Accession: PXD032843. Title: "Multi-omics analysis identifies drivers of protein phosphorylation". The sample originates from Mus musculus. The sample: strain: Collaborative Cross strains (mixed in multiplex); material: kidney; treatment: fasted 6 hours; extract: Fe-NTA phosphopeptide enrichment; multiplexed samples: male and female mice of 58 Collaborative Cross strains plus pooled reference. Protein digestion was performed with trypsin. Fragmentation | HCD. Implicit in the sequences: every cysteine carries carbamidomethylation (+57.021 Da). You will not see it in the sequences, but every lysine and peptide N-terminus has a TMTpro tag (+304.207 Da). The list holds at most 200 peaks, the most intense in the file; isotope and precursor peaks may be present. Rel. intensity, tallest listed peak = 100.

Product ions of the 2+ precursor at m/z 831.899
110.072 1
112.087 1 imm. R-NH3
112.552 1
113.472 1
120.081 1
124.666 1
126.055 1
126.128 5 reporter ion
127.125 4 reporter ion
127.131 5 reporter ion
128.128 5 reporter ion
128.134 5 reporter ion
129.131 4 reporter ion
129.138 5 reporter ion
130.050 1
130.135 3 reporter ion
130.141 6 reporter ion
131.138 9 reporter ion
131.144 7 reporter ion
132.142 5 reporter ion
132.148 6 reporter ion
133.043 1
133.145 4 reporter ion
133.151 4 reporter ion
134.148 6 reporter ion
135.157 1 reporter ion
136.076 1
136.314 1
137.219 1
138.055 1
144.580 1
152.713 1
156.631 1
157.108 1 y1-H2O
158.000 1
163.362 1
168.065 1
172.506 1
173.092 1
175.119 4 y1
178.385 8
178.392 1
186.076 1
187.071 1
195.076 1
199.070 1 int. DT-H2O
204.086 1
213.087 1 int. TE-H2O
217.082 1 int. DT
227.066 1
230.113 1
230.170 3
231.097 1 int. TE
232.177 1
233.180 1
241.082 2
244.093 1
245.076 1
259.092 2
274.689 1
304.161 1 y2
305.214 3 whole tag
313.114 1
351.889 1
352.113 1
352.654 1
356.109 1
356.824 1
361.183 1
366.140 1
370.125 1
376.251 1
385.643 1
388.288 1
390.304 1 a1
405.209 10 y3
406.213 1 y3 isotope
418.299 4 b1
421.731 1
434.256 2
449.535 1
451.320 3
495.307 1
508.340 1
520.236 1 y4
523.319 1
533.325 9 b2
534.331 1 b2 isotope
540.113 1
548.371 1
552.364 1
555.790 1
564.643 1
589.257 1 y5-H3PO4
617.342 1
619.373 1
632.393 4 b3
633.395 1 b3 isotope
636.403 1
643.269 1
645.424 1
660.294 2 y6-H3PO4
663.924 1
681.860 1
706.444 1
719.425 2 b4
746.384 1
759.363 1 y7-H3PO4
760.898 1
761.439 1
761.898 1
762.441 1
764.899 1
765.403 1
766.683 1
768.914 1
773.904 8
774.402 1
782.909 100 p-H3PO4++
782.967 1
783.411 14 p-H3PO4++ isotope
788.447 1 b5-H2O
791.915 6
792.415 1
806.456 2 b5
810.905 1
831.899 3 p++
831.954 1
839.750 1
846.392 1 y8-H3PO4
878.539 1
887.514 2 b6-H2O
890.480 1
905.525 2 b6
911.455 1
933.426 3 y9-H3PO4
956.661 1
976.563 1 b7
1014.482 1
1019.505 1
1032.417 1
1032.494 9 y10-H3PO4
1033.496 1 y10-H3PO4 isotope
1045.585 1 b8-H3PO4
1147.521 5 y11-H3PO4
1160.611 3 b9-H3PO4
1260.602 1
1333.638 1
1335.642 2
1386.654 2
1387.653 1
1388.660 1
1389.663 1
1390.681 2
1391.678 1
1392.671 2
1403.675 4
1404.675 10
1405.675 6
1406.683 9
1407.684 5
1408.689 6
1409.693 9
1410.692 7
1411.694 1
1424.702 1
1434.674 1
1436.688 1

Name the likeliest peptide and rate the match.
1) LDVSSVAS[+79.9663]DTER (0.99)